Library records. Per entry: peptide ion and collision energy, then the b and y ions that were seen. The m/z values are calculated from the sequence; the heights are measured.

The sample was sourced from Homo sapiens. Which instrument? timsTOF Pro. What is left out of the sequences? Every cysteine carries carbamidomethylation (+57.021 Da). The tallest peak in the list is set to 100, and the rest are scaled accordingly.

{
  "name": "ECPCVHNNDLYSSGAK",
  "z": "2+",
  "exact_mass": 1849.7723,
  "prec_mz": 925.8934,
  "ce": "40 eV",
  "ions": [[362.203,46,"y4"],[449.235,81,"y5"],[646.232,100,"b5"],[840.410,97,"y8"],[954.453,63,"y9"],[1068.496,33,"y10"],[1205.555,40,"y11"],[1561.706,64,"y14"]]
}

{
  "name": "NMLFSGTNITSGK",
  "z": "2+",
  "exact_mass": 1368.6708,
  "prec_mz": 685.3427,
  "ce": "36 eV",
  "ions": [[246.091,88,"b2"],[359.175,82,"b3"],[392.214,70,"y4"],[619.341,49,"y6"],[720.389,94,"y7"],[777.410,44,"y8"],[864.442,100,"y9"],[1011.511,62,"y10"],[1124.595,27,"y11"]]
}

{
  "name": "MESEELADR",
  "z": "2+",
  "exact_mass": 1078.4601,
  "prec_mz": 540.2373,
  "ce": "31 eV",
  "ions": [[261.090,4,"b2"],[290.146,26,"y2"],[348.122,29,"b3"],[361.183,24,"y3"],[474.267,43,"y4"],[477.165,29,"b4"],[603.310,96,"y5"],[732.352,39,"y6"],[790.329,41,"b7"],[819.384,100,"y7"],[948.427,49,"y8"]]
}

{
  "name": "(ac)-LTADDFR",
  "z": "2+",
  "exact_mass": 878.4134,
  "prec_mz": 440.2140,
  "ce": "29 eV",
  "ions": [[322.187,36,"y2"],[437.214,46,"y3"],[552.241,87,"y4"],[623.278,100,"y5"],[705.309,27,"b6"]]
}

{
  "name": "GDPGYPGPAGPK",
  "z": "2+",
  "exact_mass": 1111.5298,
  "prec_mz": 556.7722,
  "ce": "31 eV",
  "ions": [[270.108,84,"b3"],[490.193,21,"b5"],[526.298,51,"y6"],[623.351,100,"y7"],[786.414,25,"y8"],[843.436,44,"y9"],[940.489,29,"y10"]]
}

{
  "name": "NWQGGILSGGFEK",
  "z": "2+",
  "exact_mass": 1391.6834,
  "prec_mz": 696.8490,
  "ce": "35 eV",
  "ions": [[301.130,53,"b2"],[429.188,38,"b3"],[480.245,46,"y4"],[486.210,39,"b4"],[537.267,32,"y5"],[624.299,53,"y6"],[737.383,31,"y7"],[769.399,28,"b7"],[907.488,38,"y9"],[964.510,100,"y10"],[1092.568,27,"y11"]]
}

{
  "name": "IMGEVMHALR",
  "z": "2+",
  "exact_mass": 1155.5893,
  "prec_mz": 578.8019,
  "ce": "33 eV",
  "ions": [[431.196,93,"b4"],[496.299,41,"y4"],[627.340,34,"y5"],[726.408,69,"y6"],[798.364,100,"b7"],[855.451,56,"y7"],[912.472,59,"y8"],[1043.512,69,"y9"]]
}

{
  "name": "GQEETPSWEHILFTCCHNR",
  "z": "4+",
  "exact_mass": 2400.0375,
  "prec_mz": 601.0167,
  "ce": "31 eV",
  "ions": [[289.162,79,"y2"],[426.221,45,"y3"],[545.220,97,"b5"],[554.245,86,"y8(2+)"],[743.838,100,"y11(2+)"],[746.282,33,"y5"],[836.877,47,"y12(2+)"],[880.393,66,"y13(2+)"],[928.920,94,"y14(2+)"],[979.443,96,"y15(2+)"],[994.398,69,"y7"],[1107.482,39,"y8"],[1108.486,47,"y17(2+)"],[1220.566,31,"y9"]]
}

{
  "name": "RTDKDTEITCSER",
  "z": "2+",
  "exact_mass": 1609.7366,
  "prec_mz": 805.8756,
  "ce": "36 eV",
  "ions": [[373.183,81,"b3"],[616.305,75,"b5"],[846.395,53,"b7"],[894.399,100,"y7"],[995.446,37,"y8"],[1238.568,35,"y10"],[1454.643,60,"y12"]]
}

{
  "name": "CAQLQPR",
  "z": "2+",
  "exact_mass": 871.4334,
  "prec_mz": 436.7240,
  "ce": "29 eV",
  "ions": [[232.075,66,"b2"],[272.172,84,"y2"],[360.134,62,"b3"],[473.218,38,"b4"],[513.314,16,"y4"],[641.373,100,"y5"],[712.410,94,"y6"]]
}

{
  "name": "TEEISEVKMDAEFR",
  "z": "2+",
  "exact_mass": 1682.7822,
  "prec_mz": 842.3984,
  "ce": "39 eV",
  "ions": [[560.256,99,"b5"],[637.294,30,"y5"],[768.334,60,"y6"],[896.429,90,"y7"],[916.462,55,"b8"],[995.498,100,"y8"],[1124.541,26,"y9"]]
}

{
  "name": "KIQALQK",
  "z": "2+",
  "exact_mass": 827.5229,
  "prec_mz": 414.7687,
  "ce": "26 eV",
  "ions": [[275.171,84,"y2"],[370.245,20,"b3"],[388.255,77,"y3"],[459.293,100,"y4"],[554.366,47,"b5"],[587.351,74,"y5"],[682.425,48,"b6"],[700.435,68,"y6"]]
}

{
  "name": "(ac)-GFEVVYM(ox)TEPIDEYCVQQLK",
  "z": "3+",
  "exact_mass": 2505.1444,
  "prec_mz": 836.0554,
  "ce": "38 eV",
  "ions": [[247.108,55,"b2"],[260.197,57,"y2"],[388.210,100,"y6(2+)"],[388.255,97,"y3"],[469.742,61,"y7(2+)"],[516.314,49,"y4"],[615.382,39,"y5"],[775.413,41,"y6"],[938.476,51,"y7"],[1067.519,30,"y8"],[1182.546,61,"y9"],[1295.630,41,"y10"],[1392.683,49,"y11"],[1521.725,54,"y12"]]
}

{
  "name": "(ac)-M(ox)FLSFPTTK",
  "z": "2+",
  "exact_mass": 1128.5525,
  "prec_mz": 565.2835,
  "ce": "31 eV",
  "ions": [[248.160,49,"y2"],[337.122,30,"b2"],[349.208,42,"y3"],[446.261,78,"y4"],[450.206,26,"b3"],[593.329,67,"y5"],[680.361,100,"y6"],[793.445,95,"y7"],[940.514,76,"y8"]]
}